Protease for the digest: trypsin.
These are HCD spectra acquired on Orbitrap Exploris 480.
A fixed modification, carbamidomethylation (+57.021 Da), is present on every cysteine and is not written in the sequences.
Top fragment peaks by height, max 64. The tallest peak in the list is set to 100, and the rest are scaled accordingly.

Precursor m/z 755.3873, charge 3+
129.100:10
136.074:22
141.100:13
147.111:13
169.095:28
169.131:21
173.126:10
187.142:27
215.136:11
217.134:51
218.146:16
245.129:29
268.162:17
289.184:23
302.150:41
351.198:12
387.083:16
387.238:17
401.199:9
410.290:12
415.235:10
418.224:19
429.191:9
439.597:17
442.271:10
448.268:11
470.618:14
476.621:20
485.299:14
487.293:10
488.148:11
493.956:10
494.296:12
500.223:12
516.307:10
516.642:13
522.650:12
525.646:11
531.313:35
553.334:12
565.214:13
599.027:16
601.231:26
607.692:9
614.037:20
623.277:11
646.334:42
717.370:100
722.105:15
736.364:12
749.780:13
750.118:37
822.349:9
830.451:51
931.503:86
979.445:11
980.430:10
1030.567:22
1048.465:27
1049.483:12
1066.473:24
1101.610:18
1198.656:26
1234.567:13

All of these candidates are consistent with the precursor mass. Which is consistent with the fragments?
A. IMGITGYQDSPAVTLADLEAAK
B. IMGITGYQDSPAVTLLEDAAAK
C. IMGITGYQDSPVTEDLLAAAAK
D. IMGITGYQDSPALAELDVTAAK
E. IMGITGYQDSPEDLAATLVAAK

A, i.e. IMGITGYQDSPAVTLADLEAAK. b and y ion matches: 19 for A, 16 for B, 11 for C, 13 for D and 11 for E.

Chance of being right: 99%
Peak annotations:
m/z 129.100: y1-H2O
m/z 136.074: immonium Y
m/z 141.100: internal-PA-CO
m/z 147.111: y1
m/z 169.095: internal-PA
m/z 187.142: internal-IT-CO
m/z 215.136: internal-IT
m/z 217.134: a2
m/z 218.146: y2
m/z 245.129: b2
m/z 268.162: internal-PAV
m/z 289.184: y3
m/z 302.150: b3
m/z 387.238: a4
m/z 401.199: y4-NH3
m/z 415.235: b4
m/z 418.224: y4
m/z 429.191: internal-ADLE
m/z 531.313: y5
m/z 646.334: y6
m/z 717.370: y7
m/z 736.364: b7
m/z 830.451: y8
m/z 931.503: y9
m/z 979.445: b9
m/z 1030.567: y10
m/z 1048.465: b10-H2O
m/z 1066.473: b10
m/z 1101.610: y11
m/z 1198.656: y12
m/z 1234.567: b12